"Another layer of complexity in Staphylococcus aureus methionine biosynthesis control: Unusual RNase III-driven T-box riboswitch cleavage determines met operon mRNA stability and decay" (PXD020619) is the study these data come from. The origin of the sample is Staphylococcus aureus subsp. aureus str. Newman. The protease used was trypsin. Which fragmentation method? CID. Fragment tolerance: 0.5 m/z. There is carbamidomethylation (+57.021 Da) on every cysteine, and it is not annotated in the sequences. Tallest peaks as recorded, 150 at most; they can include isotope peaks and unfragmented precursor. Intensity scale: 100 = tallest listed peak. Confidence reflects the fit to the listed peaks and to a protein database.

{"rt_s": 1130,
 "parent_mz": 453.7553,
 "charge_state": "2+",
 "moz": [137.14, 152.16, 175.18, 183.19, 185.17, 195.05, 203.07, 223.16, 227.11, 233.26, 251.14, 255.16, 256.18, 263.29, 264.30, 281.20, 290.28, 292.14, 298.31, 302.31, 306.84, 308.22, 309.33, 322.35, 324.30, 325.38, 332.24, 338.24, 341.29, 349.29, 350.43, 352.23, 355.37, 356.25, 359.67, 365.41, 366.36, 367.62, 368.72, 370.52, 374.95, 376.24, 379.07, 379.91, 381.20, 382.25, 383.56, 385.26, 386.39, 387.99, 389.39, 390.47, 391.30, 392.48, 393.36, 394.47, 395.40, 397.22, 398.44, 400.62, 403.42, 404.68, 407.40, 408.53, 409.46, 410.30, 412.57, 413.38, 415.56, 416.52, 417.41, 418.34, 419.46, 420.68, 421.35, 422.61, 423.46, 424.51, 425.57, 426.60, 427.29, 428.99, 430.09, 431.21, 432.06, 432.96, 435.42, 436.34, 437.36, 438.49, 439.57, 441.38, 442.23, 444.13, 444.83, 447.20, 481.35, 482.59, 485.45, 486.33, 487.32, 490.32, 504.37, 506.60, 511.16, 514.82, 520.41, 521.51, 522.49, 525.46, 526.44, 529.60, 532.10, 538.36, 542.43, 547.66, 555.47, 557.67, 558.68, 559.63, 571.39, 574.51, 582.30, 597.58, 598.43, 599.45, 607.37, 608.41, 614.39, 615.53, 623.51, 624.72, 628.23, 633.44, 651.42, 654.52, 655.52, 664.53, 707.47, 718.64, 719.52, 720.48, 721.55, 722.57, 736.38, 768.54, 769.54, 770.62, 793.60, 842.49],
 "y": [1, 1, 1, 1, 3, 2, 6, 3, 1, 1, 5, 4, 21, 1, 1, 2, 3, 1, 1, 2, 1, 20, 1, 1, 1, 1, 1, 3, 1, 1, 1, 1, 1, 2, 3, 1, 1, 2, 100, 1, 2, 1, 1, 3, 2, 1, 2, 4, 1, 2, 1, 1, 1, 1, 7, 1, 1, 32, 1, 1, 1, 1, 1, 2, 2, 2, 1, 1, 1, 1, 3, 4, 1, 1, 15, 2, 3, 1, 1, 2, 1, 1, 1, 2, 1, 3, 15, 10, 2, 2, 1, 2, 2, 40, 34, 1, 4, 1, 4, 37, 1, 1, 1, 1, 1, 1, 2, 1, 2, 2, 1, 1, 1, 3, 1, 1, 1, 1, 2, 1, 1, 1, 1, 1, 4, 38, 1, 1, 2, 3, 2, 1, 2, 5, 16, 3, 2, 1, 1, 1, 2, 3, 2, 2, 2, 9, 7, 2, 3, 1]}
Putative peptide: IGHITEAR[Label:13C(6)15N(4)], 99%
Chemical formula: C32[13C]6H65N9[15N]4O12
Monoisotopic mass: 905.4958 Da
Error: +0.2 ppm
Matched intensity: 54%
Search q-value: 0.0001
Protein: Pyridoxal 5'-phosphate synthase subunit PdxS (pdxS, A6QEH1)
Order taken from the database: none
Peaks accounted for: 185.17 y1, 256.18 y2, 385.26 y3, 486.33 y4, 599.45 y5, 368.72 y6(2+), 793.60 y7, 397.22 y7(2+), 308.22 b3, 421.35 b4, 522.49 b5, 651.42 b6, 290.28 b3-18, 633.44 b6-18, 393.36 a4, 444.83 precursor-18(2+), 386.39 y3 M+1, 487.32 y4 M+1